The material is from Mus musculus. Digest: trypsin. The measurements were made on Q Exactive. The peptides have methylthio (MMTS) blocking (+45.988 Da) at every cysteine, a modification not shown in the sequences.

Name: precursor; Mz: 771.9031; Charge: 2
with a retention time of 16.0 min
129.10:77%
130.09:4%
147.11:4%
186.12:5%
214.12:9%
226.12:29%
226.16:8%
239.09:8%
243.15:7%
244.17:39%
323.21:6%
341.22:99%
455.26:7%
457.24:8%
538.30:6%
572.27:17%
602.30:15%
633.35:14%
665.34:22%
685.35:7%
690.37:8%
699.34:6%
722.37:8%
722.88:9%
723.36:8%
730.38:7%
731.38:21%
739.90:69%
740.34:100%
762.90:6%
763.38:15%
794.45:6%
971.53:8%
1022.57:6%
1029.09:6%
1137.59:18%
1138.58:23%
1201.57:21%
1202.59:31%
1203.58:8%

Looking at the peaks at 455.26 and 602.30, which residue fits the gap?
They sit 147.04 apart, and that matches methionine (M) with oxidation (residue mass 147.04).

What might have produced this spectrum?
VNKDDIQKM[Oxidation]NPPK
How sure: 0.99

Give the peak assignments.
{"129.10": "y1-H2O", "130.09": "y1-NH3", "147.11": "y1", "186.12": "a2", "214.12": "b2", "226.16": "y2-H2O", "243.15": "int NK", "244.17": "y2", "323.21": "y3-H2O", "341.22": "y3", "455.26": "y4", "457.24": "b4", "538.30": "y5-CH4SO", "572.27": "b5", "602.30": "y5", "633.35": "y11-CH4SO++", "665.34": "y11++", "685.35": "b6", "690.37": "y12-CH4SO++", "722.37": "y12++", "722.88": "y12++ isotope", "730.38": "y6", "739.90": "precursor-CH4SO++", "762.90": "precursor-H2O++", "763.38": "precursor-NH3++", "794.45": "y7-CH4SO", "971.53": "y8", "1022.57": "y9-CH4SO", "1137.59": "y10-CH4SO", "1138.58": "b10-CH4SO", "1201.57": "y10", "1202.59": "b10"}

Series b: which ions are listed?
b2, b4, b5, b6 and b10.